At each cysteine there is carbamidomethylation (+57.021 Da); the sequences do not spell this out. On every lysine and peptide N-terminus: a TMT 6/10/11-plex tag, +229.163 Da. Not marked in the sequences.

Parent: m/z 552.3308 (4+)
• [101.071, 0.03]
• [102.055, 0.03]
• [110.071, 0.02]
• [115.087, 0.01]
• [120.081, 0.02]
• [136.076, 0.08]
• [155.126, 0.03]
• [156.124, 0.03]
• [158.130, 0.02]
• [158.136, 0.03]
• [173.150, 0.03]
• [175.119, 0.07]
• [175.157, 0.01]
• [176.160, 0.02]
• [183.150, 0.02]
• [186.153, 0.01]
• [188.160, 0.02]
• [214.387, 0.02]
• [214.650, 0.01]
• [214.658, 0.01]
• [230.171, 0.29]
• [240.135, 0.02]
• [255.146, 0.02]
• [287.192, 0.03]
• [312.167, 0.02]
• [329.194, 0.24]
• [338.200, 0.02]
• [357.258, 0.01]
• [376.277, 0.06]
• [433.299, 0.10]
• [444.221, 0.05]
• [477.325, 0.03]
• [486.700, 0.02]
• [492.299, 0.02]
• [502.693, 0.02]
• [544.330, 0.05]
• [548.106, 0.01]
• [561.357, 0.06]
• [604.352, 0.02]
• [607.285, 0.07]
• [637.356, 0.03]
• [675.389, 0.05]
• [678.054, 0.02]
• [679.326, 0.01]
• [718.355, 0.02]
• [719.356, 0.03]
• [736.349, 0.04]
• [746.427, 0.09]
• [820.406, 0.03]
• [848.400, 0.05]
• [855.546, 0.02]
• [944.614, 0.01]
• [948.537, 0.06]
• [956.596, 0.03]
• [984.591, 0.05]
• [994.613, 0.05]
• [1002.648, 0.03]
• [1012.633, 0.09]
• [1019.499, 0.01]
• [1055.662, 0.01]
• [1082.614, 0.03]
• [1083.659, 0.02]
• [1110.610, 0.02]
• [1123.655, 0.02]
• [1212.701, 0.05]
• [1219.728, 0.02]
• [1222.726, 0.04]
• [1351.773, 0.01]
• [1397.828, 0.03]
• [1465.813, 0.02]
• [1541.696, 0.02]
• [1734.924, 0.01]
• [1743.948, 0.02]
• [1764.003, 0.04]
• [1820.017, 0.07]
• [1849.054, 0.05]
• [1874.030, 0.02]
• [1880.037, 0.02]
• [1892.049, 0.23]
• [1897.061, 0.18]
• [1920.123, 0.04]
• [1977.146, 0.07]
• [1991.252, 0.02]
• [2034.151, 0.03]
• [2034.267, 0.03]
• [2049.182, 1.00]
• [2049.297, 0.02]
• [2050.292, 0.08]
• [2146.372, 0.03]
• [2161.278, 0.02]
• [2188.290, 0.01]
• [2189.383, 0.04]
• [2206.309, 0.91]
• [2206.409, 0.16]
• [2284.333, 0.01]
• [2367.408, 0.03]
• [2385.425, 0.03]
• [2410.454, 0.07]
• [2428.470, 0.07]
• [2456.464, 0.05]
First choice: GPKNEVEKCTK (prob. 90%)
Modified residues: only the fixed ones; Molecular formula: C85[13C]16H172N20[15N]4O27S; Intensity explained: 29%; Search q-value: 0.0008; Protein: Vigilin (HDLBP, Q00341); Residues: 558-568
Peak labels: E immonium at 102.06, intact tag at 230.17, b1 at 287.19, y1 at 376.28, y2 at 477.33, y3 at 637.36, b4 at 855.55, a5 at 956.60, b5 at 984.59, y4 at 994.61, a6 at 1055.66, b6 at 1083.66, y5 at 1123.66, b7 at 1212.70, y6 at 1222.73, y7 at 1351.77, y8 at 1465.81, y10 at 1920.12, precursor at 2206.31

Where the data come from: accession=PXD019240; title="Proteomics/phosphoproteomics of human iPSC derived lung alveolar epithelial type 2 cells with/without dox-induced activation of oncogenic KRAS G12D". The sample was taken from Homo sapiens. Sample details: strain: iPSC line with NKX2-1 GFP and SFTPC tdTomato reporters; material: iPSC-derived alveolar epithelial type 2 cells; genotype: doxycycline-inducible KRAS G12D in AAVS1; extract: whole proteome; tmt mix: doxycycline vs vehicle. Peptides were produced with trypsin as the protease. Which instrument? Q Exactive HF-X. Charge deconvolution was applied to those fragments whose charge was readable.